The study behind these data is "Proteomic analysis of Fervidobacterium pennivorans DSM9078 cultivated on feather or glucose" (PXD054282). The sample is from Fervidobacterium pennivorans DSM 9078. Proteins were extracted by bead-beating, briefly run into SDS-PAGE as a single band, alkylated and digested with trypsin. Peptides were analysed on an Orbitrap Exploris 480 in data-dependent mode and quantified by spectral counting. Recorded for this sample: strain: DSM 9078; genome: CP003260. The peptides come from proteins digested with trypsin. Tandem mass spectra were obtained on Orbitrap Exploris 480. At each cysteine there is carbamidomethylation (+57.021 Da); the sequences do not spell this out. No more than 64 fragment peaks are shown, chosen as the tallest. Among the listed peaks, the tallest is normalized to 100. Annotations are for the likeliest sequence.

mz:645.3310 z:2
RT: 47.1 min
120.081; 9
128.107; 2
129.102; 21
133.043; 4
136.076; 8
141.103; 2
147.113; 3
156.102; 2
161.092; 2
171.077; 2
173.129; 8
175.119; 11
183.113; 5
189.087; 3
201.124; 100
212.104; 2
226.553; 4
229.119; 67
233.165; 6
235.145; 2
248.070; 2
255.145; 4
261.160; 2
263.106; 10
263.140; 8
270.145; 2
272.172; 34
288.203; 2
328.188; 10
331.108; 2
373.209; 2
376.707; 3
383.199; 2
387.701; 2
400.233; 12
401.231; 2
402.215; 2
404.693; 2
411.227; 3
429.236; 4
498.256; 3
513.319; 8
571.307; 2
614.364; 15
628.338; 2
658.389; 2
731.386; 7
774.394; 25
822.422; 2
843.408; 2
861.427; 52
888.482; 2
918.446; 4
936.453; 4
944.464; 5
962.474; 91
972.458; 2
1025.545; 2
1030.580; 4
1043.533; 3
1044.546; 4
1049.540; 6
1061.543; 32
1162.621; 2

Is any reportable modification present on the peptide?
Negative.

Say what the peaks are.
175.119 y1 +R, 272.172 y2 +P, 400.233 y3 +Q, 513.319 y4 +L, 614.364 y5 +T, 774.394 y6 +C, 387.701 y6^2+, 861.427 y7 +S, 962.474 y8 +T, 1061.543 y9 +V, 229.119 b2 +DI, 328.188 b3 +V, 429.236 b4 +T, 255.145 y2-NH3, 843.408 y7-H2O, 944.464 y8-H2O, 1043.533 y9-H2O, 411.227 b4-H2O, 498.256 b5-H2O, 201.124 a2, 161.092 int TS-CO, 171.077 int TS-H2O, 189.087 int TS, 248.070 int SC, 133.043 immonium C(cam)

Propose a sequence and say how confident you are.
* DIVTSCTLQPR (99%)